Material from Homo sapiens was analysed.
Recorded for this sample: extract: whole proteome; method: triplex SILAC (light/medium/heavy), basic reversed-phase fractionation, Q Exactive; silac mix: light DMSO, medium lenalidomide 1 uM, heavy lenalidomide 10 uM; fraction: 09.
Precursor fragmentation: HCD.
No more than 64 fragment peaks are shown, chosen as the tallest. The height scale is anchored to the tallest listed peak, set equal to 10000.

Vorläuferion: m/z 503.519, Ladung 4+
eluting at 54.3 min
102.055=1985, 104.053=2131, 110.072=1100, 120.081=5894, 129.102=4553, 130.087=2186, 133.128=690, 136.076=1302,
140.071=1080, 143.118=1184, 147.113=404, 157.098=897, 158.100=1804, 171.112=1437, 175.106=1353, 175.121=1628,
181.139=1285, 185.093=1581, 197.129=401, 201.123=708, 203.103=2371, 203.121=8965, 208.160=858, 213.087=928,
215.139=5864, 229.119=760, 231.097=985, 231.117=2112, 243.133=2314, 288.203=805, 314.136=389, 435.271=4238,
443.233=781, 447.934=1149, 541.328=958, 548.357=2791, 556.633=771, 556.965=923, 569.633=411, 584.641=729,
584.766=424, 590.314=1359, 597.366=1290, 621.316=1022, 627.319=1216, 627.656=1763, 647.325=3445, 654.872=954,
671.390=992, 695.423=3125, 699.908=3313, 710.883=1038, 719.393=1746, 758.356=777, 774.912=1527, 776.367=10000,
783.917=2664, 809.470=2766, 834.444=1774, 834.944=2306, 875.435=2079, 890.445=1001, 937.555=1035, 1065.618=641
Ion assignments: 175.121 (y1 +R) | 288.203 (y2 +L) | 435.271 (y3 +F) | 548.357 (y4 +L) | 695.423 (y5 +F) | 809.470 (y6 +N) | 937.555 (y7 +K) | 1065.618 (y8 +Q) | 597.366 (y9²⁺ +K) | 654.872 (y10²⁺ +D) | 719.393 (y11²⁺ +E) | 783.917 (y12²⁺ +E) | 834.444 (y13²⁺ +T) | 556.633 (y13³⁺) | 590.314 (y14³⁺ +T) | 243.133 (b2 +LE) | 710.883 (y11-NH3²⁺) | 774.912 (y12-H2O²⁺) | 215.139 (a2) | 102.055 (immonium E) | 120.081 (immonium F) | 556.965 (y13³⁺ iso1) | 834.944 (y13²⁺ iso1)
Sequences that fit: {"LETTEEDKQKNFLFLR": "high"}
Chemical formula: C90H143N23O29
Matched intensity: 41%
Backbone bonds with an ion: 14 of 15
Source protein: tRNA methyltransferase 10 homolog C (TRMT10C, Q7L0Y3)
Taxon: Homo sapiens
Measured neutral mass: 2010.047 Da
Order not shown by the fragments: L1-E2